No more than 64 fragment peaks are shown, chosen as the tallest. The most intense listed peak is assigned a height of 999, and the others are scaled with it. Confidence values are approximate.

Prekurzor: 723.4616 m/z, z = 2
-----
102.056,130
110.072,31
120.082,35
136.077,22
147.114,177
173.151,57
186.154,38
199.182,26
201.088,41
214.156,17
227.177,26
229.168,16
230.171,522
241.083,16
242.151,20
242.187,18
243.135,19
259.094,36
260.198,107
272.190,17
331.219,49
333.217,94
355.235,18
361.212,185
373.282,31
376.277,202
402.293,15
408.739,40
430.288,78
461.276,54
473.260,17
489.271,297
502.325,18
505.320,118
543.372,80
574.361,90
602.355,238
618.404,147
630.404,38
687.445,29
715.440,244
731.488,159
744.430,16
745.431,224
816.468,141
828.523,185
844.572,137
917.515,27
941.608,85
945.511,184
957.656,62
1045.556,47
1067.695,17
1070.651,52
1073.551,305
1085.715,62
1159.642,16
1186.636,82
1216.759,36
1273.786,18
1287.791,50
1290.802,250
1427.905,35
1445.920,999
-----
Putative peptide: (+229.16)-MQIILLEK(+229.16)
How sure: confident, 99%
Formula: C61[13C]8H122N12[15N]2O16S
Theoretical neutral mass: 1444.9093 Da
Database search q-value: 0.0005
Measured neutral mass: 1444.909 Da
Assigned peaks: 102.056 -> immonium E; 230.171 -> cleaved tag; 333.217 -> a1; 355.235 -> int QII; 361.212 -> b1; 376.277 -> y1; 461.276 -> a2; 489.271 -> b2; 505.320 -> y2; 574.361 -> a3; 602.355 -> b3; 618.404 -> y3; 687.445 -> a4; 715.440 -> b4; 731.488 -> y4; 828.523 -> b5; 844.572 -> y5; 941.608 -> b6; 957.656 -> y6; 1070.651 -> b7; 1085.715 -> y7; 1445.920 -> p

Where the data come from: organism=Cupriavidus necator H16. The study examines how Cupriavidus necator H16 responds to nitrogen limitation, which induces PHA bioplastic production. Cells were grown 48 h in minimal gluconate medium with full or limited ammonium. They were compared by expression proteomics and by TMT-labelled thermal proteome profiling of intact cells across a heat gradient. The enzyme used for digestion was trypsin. Spectrometer: Q Exactive. Fragment peaks have been charge-reduced to 1+ wherever their charge could be determined.